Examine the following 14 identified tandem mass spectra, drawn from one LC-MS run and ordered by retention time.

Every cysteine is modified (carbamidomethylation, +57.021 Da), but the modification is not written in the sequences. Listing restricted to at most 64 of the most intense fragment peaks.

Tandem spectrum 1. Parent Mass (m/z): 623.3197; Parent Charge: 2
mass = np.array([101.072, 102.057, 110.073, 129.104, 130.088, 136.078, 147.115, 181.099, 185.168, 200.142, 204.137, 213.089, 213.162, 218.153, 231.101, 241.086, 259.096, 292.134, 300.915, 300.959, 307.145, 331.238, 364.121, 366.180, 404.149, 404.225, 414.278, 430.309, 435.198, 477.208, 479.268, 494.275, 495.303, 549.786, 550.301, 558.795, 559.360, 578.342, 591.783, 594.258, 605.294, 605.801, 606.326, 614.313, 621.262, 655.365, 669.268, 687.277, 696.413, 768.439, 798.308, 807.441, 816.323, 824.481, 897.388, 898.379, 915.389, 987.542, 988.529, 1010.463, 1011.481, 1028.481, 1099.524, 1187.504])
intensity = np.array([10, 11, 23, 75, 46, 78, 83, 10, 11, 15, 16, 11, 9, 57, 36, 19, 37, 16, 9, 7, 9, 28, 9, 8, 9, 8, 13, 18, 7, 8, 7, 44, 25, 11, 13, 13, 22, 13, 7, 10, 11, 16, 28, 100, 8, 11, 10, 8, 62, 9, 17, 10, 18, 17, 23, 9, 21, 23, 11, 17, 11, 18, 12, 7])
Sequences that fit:
1. EEYQHEVLAK, high
Modifications: none | Precursor mass error: +16.9 ppm | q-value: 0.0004 | Measured neutral mass: 1244.625 Da
Matched peaks: 101.072 (immonium Q), 102.057 (a1), 110.073 (immonium H), 129.104 (y1-H2O), 130.088 (y1-NH3), 136.078 (immonium Y), 147.115 (y1), 185.168 (int. VL-CO), 200.142 (y2-H2O), 213.162 (int. VL), 218.153 (y2), 231.101 (a2), 241.086 (b2-H2O), 259.096 (b2), 292.134 (int. YQ), 331.238 (y3), 366.180 (int. HEV), 404.149 (b3-H2O), 404.225 (y7-NH3++), 430.309 (y4), 479.268 (int. HEVL), 494.275 (y8++), 549.786 (y9-H2O++), 558.795 (y9++), 559.360 (y5), 614.313 (precursor-H2O++), 669.268 (b5-H2O), 687.277 (b5), 696.413 (y6), 798.308 (b6-H2O), 807.441 (y7-NH3), 816.323 (b6), 824.481 (y7), 897.388 (b7-H2O), 898.379 (b7-NH3), 915.389 (b7), 987.542 (y8), 1010.463 (b8-H2O), 1028.481 (b8), 1099.524 (b9)

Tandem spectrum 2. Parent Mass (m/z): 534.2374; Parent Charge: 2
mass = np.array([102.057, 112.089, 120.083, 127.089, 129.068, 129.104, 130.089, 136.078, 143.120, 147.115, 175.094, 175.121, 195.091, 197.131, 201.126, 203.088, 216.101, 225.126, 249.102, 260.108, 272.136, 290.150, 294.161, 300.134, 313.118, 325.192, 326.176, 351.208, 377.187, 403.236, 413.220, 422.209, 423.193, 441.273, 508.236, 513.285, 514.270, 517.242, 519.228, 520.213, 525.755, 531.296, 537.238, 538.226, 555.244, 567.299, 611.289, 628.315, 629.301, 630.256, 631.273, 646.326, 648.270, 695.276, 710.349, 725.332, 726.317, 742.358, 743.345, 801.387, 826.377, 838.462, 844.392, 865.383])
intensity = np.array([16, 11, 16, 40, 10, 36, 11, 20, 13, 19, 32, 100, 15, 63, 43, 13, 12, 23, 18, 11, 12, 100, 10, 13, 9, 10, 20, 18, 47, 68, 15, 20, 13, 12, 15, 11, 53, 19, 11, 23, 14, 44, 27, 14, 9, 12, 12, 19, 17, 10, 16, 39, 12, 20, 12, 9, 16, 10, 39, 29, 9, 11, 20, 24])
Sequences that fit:
1. AMGIDEEM[Oxidation]R, fairly high
Modifications: oxidation on M8 | Precursor mass error: +16.8 ppm | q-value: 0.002 | Measured neutral mass: 1066.460 Da
Matched peaks: 102.057 (immonium E), 112.089 (immonium R-NH3), 175.094 (a2), 175.121 (y1), 203.088 (b2), 260.108 (b3), 631.273 (y5-CH4SO), 695.276 (y5), 801.387 (y7-CH4SO), 865.383 (y7)

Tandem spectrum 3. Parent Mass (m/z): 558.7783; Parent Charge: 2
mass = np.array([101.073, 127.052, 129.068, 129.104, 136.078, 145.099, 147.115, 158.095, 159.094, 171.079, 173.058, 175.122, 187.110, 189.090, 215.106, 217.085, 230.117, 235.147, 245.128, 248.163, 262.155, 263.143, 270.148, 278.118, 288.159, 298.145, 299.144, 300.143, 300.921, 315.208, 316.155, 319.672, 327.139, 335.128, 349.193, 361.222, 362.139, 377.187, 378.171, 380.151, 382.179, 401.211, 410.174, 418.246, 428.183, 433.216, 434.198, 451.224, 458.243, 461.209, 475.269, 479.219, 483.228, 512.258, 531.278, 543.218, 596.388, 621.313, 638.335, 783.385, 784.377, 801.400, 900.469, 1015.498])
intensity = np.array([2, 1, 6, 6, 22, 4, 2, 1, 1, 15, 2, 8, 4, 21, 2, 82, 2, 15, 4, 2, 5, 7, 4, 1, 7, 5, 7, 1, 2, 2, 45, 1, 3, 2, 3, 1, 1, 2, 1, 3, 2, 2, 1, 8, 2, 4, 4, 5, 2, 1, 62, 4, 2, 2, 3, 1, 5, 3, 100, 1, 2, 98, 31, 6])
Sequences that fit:
1. TDVYYGGVSR, high
Modifications: none | Precursor mass error: +15.5 ppm | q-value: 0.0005 | Measured neutral mass: 1115.542 Da
Matched peaks: 136.078 (immonium Y), 158.095 (y1-NH3), 175.122 (y1), 187.110 (int. VS), 189.090 (a2), 215.106 (int. DV), 217.085 (b2), 235.147 (int. VY-CO), 245.128 (y2-NH3), 262.155 (y2), 263.143 (int. VY), 278.118 (int. YGG), 288.159 (a3), 298.145 (b3-H2O), 299.144 (int. YY-CO), 316.155 (b3), 319.672 (y6++), 327.139 (int. YY), 361.222 (y3), 377.187 (int. YGGV), 378.171 (int. DVY), 418.246 (y4), 451.224 (a4), 458.243 (y5-NH3), 461.209 (b4-H2O), 475.269 (y5), 479.219 (b4), 483.228 (int. VYYG), 621.313 (y6-NH3), 638.335 (y6), 783.385 (y7-H2O), 784.377 (y7-NH3), 801.400 (y7), 900.469 (y8), 1015.498 (y9)

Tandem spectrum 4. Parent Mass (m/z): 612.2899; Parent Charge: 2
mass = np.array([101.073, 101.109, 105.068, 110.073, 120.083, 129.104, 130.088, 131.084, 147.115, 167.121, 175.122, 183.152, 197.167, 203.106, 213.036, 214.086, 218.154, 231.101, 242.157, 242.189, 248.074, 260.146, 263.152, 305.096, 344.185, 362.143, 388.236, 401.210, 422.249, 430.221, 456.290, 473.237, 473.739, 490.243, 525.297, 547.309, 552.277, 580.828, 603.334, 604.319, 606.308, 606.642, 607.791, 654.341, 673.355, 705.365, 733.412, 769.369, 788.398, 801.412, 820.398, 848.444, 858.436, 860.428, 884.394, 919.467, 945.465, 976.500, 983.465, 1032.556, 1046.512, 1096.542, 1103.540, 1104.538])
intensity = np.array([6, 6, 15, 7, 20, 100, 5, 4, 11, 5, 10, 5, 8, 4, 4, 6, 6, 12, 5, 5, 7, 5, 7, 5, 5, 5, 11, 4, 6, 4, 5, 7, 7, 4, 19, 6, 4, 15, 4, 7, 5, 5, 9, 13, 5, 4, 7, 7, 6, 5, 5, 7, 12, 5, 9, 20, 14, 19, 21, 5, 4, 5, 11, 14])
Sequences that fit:
1. SCGADSVMIQR, fairly high
Modifications: only the fixed ones | Precursor mass error: +17.8 ppm | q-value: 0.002 | Measured neutral mass: 1222.565 Da
Matched peaks: 101.073 (immonium Q), 175.122 (y1), 248.074 (b2), 305.096 (b3), 547.309 (y4), 733.412 (y6), 848.444 (y7), 976.500 (y9)
Likely interfering peptide: KMTELQGTSGFEHNVR (3+, m/z 611.98): 260.146 (b2), 388.236 (y3), 490.243 (b4), 525.297 (y4), 654.341 (y5), 801.412 (y6), 858.436 (y7), 945.465 (y8), 1046.512 (y9), 1103.540 (y10)

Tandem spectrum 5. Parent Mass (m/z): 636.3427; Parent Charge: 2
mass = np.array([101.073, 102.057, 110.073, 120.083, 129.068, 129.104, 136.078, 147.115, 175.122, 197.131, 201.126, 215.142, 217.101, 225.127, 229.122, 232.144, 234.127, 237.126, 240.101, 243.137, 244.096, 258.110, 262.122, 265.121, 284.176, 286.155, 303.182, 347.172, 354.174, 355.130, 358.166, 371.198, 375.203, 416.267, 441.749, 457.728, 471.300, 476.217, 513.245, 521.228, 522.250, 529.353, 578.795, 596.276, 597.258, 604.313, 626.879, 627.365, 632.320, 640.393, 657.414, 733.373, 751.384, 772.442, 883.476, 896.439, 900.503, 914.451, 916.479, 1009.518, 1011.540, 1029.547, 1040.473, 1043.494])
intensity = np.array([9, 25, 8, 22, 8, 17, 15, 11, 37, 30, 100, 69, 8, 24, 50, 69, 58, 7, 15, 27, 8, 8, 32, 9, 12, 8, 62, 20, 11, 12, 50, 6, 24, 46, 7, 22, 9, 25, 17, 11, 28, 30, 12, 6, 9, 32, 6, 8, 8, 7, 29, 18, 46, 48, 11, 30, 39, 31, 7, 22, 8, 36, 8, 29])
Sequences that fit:
1. ELEQDQLIQR, high
Modifications: none | Precursor mass error: +15.0 ppm | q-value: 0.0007 | Measured neutral mass: 1270.671 Da
Matched peaks: 101.073 (immonium Q), 102.057 (a1), 175.122 (y1), 215.142 (a2), 225.127 (b2-H2O), 243.137 (b2), 286.155 (y2-NH3), 303.182 (y2), 354.174 (b3-H2O), 371.198 (int. LEQ), 416.267 (y3), 441.749 (y7-H2O++), 529.353 (y4), 597.258 (b5-H2O), 640.393 (y5-NH3), 657.414 (y5), 772.442 (y6), 883.476 (y7-NH3), 900.503 (y7), 1011.540 (y8-H2O), 1029.547 (y8)
Likely interfering peptide: NFLYTANYHK (2+, m/z 635.82): 147.115 (y1), 262.122 (b2), 284.176 (y2), 632.320 (y5), 733.373 (y6), 896.439 (y7), 1009.518 (y8)

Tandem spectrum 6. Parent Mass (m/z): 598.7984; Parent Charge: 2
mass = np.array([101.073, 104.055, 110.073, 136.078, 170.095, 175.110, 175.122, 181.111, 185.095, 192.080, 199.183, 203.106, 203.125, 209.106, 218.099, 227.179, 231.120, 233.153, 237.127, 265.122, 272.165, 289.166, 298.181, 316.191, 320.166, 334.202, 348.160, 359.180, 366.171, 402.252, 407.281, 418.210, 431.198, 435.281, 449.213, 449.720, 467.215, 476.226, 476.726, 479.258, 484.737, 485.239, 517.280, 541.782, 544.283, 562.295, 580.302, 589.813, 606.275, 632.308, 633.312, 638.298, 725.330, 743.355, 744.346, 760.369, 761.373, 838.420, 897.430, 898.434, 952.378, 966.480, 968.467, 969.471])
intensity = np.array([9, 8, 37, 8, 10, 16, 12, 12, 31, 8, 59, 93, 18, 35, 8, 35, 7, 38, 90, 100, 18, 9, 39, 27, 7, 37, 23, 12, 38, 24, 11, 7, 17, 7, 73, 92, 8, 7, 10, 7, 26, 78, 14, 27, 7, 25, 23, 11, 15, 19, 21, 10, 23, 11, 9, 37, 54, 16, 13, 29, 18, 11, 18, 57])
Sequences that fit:
1. MVQLSGYENR, fairly high
Modifications: none | Precursor mass error: +13.9 ppm | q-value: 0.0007 | Measured neutral mass: 1195.582 Da
Matched peaks: 101.073 (immonium Q), 104.055 (immonium M), 136.078 (immonium Y), 175.122 (y1), 203.125 (a2), 231.120 (b2), 289.166 (y2), 359.180 (b3), 418.210 (y3), 638.298 (y5), 725.330 (y6), 761.373 (b7-H2O), 838.420 (y7), 966.480 (y8)

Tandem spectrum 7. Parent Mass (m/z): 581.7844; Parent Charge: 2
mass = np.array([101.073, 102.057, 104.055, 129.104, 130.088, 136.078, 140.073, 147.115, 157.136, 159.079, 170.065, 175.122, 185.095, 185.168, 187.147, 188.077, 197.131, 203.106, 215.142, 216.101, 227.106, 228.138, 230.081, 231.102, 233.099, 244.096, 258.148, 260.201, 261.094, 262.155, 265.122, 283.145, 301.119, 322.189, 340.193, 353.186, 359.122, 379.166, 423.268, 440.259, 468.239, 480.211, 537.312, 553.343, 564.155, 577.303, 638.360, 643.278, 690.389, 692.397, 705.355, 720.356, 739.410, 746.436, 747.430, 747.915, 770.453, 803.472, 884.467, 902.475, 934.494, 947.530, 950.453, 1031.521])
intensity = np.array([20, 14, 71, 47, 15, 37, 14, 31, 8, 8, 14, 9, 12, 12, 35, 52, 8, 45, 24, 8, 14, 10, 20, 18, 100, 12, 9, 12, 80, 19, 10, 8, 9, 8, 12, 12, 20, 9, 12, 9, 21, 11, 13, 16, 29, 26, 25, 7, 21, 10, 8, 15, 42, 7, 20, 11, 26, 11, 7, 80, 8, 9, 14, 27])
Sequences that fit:
1. MEYTTNYLK, high
Modifications: none | Precursor mass error: +14.3 ppm | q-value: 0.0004 | Measured neutral mass: 1161.554 Da
Matched peaks: 102.057 (immonium E), 104.055 (immonium M), 129.104 (y1-H2O), 130.088 (y1-NH3), 136.078 (immonium Y), 147.115 (y1), 185.095 (int. TT-H2O), 203.106 (int. TT), 216.101 (int. TN), 233.099 (a2), 260.201 (y2), 261.094 (b2), 265.122 (int. YT), 379.166 (int. TNY), 423.268 (y3), 537.312 (y4), 638.360 (y5), 739.410 (y6), 884.467 (y7-H2O), 902.475 (y7), 1031.521 (y8)
Likely interfering peptide: NDELITVDSR (2+, m/z 581.30): 175.122 (y1), 230.081 (b2), 262.155 (y2), 359.122 (b3), 577.303 (y5), 690.389 (y6), 803.472 (y7)

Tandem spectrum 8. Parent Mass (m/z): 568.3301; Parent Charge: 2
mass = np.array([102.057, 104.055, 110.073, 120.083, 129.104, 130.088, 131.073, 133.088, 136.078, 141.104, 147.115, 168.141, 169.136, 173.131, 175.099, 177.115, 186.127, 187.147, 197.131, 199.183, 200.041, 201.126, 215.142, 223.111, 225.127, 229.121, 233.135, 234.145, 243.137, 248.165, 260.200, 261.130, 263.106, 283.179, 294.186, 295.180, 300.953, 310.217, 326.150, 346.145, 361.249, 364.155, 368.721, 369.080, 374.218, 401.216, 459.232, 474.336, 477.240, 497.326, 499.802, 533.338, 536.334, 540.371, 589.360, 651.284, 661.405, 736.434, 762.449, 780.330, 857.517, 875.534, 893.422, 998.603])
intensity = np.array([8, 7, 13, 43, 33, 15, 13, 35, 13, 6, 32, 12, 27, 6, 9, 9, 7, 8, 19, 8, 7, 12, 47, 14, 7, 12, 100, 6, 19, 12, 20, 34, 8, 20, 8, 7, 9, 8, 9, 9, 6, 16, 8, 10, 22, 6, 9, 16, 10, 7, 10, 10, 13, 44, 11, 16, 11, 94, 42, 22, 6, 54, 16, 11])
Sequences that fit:
1. M[Oxidation]ILTQTALTK, high
Modifications: oxidation on M1 | Precursor mass error: +12.1 ppm | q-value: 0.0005 | Measured neutral mass: 1134.646 Da
Matched peaks: 104.055 (immonium M), 129.104 (y1-H2O), 130.088 (y1-NH3), 147.115 (y1), 197.131 (b2-CH4SO), 233.135 (a2), 248.165 (y2), 261.130 (b2), 310.217 (b3-CH4SO), 361.249 (y3), 374.218 (b3), 533.338 (y5), 536.334 (precursor-CH4SO++), 661.405 (y6), 762.449 (y7), 857.517 (y8-H2O), 875.534 (y8)

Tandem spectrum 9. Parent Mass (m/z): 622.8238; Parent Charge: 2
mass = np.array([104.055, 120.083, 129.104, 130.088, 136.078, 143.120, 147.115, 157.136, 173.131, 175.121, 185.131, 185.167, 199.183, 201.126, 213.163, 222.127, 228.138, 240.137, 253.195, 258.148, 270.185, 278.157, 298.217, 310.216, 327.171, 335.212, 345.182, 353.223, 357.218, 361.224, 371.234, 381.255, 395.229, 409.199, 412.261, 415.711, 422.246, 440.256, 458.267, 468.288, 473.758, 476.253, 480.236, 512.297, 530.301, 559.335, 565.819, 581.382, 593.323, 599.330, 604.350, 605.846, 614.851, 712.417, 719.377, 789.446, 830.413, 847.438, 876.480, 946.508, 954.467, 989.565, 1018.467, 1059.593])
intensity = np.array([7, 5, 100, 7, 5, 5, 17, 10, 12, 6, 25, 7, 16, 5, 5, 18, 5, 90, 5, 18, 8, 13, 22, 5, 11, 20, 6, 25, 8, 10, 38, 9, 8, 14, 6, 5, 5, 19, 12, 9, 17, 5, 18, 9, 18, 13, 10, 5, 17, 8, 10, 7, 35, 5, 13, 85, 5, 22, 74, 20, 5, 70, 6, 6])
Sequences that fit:
1. IIDYM[Oxidation]VAEFK, fairly high
Modifications: oxidation on M5 | Precursor mass error: +13.8 ppm | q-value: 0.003 | Measured neutral mass: 1243.633 Da
Matched peaks: 104.055 (immonium M), 120.083 (immonium F), 130.088 (y1-NH3), 136.078 (immonium Y), 147.115 (y1), 199.183 (a2), 476.253 (y4-H2O), 593.323 (y5), 1018.467 (y8)

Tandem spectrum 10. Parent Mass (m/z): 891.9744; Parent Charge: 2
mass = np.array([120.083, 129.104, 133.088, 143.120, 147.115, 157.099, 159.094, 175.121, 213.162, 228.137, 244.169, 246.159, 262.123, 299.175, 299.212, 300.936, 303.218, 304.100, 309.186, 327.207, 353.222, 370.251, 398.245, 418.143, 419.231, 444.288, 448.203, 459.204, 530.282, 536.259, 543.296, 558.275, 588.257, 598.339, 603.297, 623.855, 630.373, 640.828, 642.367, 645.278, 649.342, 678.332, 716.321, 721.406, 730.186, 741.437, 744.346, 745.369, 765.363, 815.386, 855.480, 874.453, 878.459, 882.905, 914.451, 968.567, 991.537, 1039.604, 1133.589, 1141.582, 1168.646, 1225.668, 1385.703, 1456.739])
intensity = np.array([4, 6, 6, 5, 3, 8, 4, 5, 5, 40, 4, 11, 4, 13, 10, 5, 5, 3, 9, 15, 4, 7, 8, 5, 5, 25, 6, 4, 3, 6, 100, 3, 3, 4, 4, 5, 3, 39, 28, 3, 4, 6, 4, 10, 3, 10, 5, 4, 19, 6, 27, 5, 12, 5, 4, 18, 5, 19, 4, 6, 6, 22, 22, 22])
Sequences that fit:
1. GIAVACGDALNVVPAEAR, fairly high
Modifications: only the fixed ones | Precursor mass error: +13.9 ppm | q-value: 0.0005 | Measured neutral mass: 1781.934 Da
Matched peaks: 143.120 (a2), 175.121 (y1), 246.159 (y2), 299.175 (int. ALN), 327.207 (int. LNV), 398.245 (int. ALNV), 543.296 (y5), 642.367 (y6), 741.437 (y7), 744.346 (b8), 815.386 (b9), 855.480 (y8), 968.567 (y9), 1039.604 (y10), 1141.582 (b12)

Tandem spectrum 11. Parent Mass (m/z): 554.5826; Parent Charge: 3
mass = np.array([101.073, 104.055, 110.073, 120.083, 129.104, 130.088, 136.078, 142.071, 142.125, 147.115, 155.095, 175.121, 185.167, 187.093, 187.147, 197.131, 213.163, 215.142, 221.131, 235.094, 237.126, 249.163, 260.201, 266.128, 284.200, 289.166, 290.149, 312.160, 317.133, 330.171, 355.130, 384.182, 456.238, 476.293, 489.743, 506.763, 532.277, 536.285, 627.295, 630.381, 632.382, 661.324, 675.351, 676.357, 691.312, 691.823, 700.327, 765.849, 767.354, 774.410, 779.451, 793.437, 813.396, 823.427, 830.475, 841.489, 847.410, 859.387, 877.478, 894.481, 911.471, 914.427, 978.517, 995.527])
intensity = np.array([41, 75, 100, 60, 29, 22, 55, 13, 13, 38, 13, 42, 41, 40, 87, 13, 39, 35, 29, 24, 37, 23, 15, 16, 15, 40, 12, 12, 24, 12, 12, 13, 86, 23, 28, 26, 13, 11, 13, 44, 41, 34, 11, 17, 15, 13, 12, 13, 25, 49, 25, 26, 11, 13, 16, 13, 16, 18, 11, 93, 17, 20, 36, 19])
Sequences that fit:
1. MMEQDLFHEYYR, fairly high
Modifications: none | Precursor mass error: +14.8 ppm | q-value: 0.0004 | Measured neutral mass: 1660.726 Da
Matched peaks: 101.073 (immonium Q), 104.055 (immonium M), 110.073 (immonium H), 120.083 (immonium F), 136.078 (immonium Y), 175.121 (y1), 235.094 (a2), 384.182 (y5++), 627.295 (y9-NH3++), 700.327 (y10++), 765.849 (y11++), 767.354 (y5), 914.427 (y6)
Likely interfering peptide: LTDFGVTLSR (2+, m/z 554.81): 215.142 (b2), 330.171 (b3), 632.382 (y6), 779.451 (y7), 894.481 (y8), 995.527 (y9)

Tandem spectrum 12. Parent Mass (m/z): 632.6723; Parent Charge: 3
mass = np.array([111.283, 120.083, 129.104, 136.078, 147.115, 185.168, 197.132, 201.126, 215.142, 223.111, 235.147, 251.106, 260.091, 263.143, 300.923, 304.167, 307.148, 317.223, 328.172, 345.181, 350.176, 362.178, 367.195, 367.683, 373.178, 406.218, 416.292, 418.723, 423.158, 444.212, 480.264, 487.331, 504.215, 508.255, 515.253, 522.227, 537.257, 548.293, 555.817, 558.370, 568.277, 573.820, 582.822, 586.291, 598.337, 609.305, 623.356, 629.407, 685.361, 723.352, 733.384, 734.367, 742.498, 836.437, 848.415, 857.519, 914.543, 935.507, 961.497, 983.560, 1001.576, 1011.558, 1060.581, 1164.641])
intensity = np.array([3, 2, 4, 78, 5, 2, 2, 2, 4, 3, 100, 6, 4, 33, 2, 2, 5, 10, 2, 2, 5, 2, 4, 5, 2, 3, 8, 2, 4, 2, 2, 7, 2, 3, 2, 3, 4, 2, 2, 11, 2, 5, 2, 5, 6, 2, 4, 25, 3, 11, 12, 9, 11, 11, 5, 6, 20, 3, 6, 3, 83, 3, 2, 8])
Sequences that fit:
1. THQLENIVIDPVMVCK, fairly high
Modifications: only the fixed ones | Precursor mass error: +16.1 ppm | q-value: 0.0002 | Measured neutral mass: 1894.995 Da
Matched peaks: 129.104 (y1-H2O), 147.115 (y1), 307.148 (y2), 362.178 (b6++), 367.195 (y6++), 406.218 (y3), 418.723 (b7++), 480.264 (b4), 537.257 (y4), 609.305 (b5), 723.352 (b6), 733.384 (y6), 836.437 (b7), 848.415 (y7), 935.507 (b8), 961.497 (y8)
Likely interfering peptide: VYSGDIAAAVGLK (2+, m/z 632.36): 263.143 (b2), 317.223 (y3), 350.176 (b3), 416.292 (y4), 487.331 (y5), 522.227 (b5), 558.370 (y6), 629.407 (y7), 857.519 (y9), 914.543 (y10), 1001.576 (y11), 1164.641 (y12)

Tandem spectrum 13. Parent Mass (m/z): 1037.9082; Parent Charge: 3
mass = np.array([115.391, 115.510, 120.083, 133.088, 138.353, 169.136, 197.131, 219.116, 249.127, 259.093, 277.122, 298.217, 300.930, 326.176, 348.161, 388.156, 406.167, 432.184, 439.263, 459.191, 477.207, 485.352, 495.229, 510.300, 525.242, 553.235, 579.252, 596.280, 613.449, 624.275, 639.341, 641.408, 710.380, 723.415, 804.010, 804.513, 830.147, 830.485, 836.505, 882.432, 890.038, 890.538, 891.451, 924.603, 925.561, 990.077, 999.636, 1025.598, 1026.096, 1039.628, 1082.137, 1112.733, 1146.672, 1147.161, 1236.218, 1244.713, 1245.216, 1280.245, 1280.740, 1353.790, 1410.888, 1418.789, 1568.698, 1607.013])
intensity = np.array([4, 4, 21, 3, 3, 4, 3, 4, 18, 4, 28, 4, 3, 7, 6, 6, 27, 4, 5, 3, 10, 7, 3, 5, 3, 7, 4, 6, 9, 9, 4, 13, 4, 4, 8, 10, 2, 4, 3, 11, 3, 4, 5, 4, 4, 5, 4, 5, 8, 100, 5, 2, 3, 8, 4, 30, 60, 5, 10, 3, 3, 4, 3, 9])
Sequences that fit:
1. FEEFAPVELAEAGDPVGLQIGTLDKPIKK, fairly high
Modifications: none | Precursor mass error: +15.7 ppm | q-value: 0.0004 | Measured neutral mass: 3110.703 Da
Matched peaks: 120.083 (immonium F), 249.127 (a2), 277.122 (b2), 326.176 (int. PVE), 348.161 (int. EFA), 388.156 (b3-H2O), 406.167 (b3), 439.263 (int. PVEL), 477.207 (int. EEFA), 485.352 (y4), 510.300 (int. PVELA), 525.242 (a4), 553.235 (b4), 596.280 (a5), 613.449 (y5), 624.275 (b5), 639.341 (int. PVELAE), 804.010 (y15++), 804.513 (y15++ iso1), 890.038 (y17++), 890.538 (y17++ iso1), 924.603 (y8-H2O), 925.561 (y18++), 990.077 (y19++), 999.636 (y9), 1025.598 (y20++), 1026.096 (y20++ iso1), 1082.137 (y21++), 1236.218 (y24-NH3++), 1244.713 (y24++), 1245.216 (y24++ iso1), 1280.245 (y25++), 1280.740 (y25++ iso1), 1410.888 (y13), 1607.013 (y15)

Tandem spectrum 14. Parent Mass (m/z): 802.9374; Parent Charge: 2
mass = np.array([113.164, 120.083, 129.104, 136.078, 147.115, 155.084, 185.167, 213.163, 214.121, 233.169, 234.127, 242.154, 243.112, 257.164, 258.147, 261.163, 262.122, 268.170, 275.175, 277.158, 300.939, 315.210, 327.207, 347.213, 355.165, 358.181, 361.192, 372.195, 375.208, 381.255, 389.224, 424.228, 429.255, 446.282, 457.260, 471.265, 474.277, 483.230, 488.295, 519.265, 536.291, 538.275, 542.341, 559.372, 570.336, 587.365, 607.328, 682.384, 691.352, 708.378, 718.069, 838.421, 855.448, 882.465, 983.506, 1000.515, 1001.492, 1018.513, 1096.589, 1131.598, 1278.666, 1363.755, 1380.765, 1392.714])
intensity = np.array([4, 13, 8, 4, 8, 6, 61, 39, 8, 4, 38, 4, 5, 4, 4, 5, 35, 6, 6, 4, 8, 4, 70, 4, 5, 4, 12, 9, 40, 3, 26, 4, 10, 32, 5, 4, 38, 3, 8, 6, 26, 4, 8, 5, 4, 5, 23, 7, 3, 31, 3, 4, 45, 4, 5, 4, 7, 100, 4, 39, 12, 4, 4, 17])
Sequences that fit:
1. LVNFIYFTAFNQK, high
Modifications: none | Precursor mass error: +12.7 ppm | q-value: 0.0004 | Measured neutral mass: 1603.860 Da
Matched peaks: 120.083 (immonium F), 129.104 (y1-H2O), 136.078 (immonium Y), 147.115 (y1), 185.167 (a2), 213.163 (b2), 214.121 (int. VN), 233.169 (int. FI-CO), 234.127 (int. NF-CO), 243.112 (int. NQ), 257.164 (y2-H2O), 258.147 (y2-NH3), 261.163 (int. FI), 262.122 (int. NF), 275.175 (y2), 277.158 (int. IY), 327.207 (b3), 361.192 (int. VNF), 372.195 (y3-NH3), 375.208 (int. NFI), 389.224 (y3), 424.228 (int. FIY), 446.282 (a4), 474.277 (b4), 483.230 (int. YFTA), 519.265 (y4-NH3), 536.291 (y4), 538.275 (int. NFIY), 559.372 (a5), 570.336 (b5-NH3), 587.365 (b5), 607.328 (y5), 691.352 (y6-NH3), 708.378 (y6), 838.421 (y7-NH3), 855.448 (y7), 1001.492 (y8-NH3), 1018.513 (y8), 1131.598 (y9), 1278.666 (y10), 1392.714 (y11)

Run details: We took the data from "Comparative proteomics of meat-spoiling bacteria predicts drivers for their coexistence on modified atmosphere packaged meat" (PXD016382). Experimental condition: material: bacterial cells; medium: meat simulation medium; time: exponential growth phase. The protease used was trypsin. The instrument was Q Exactive HF-X, and the fragmentation method was HCD.